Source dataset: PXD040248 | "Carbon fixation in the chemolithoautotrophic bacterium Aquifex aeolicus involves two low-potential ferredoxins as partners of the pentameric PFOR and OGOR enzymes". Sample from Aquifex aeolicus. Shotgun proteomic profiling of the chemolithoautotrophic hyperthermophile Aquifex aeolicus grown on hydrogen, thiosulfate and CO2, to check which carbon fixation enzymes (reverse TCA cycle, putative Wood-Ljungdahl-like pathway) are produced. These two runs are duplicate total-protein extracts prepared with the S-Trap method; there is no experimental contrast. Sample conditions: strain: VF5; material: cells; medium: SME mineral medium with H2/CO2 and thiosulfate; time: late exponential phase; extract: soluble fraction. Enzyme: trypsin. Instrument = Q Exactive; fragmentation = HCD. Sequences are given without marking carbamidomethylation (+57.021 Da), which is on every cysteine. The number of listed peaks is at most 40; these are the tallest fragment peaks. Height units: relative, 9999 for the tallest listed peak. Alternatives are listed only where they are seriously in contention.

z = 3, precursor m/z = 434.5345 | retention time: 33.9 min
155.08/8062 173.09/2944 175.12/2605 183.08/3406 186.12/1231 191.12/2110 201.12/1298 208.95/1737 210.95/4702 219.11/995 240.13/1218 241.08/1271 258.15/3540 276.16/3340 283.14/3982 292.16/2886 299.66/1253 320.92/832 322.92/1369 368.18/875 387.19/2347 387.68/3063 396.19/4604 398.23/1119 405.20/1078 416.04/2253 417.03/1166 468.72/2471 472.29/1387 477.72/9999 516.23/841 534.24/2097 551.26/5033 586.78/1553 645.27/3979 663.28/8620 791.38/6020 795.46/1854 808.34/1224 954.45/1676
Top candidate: EAFYKEEEEK [high, 99%]
Modifications: none
Precursor error: -0.5 ppm
Intensity explained: 65%
Cleavages seen: 8 of 9
Source protein: Dihydroorotate dehydrogenase electron transfer subunit iron-sulphur cluster binding domain-containing protein (aq_2098, O67867)
Protein positions: 253-262
Taxon: Aquifex aeolicus
Order not fixed by the main ion series: E9-K10
Assigned peaks: y2 = 276.16, y3 = 405.20, y4 = 534.24, y5 = 663.28, y6 = 791.38, y6^2 = 396.19, y7 = 954.45, y7^2 = 477.72, y8^2 = 551.26, y9^2 = 586.78, y2-H2O = 258.15, y3-H2O = 387.19, y4-H2O = 516.23, y5-H2O = 645.27, y6-NH3^2 = 387.68, y7-H2O^2 = 468.72, b2-H2O = 183.08, a2 = 173.09, internal-AF-CO = 191.12, internal-AF = 219.11, internal-YK = 292.16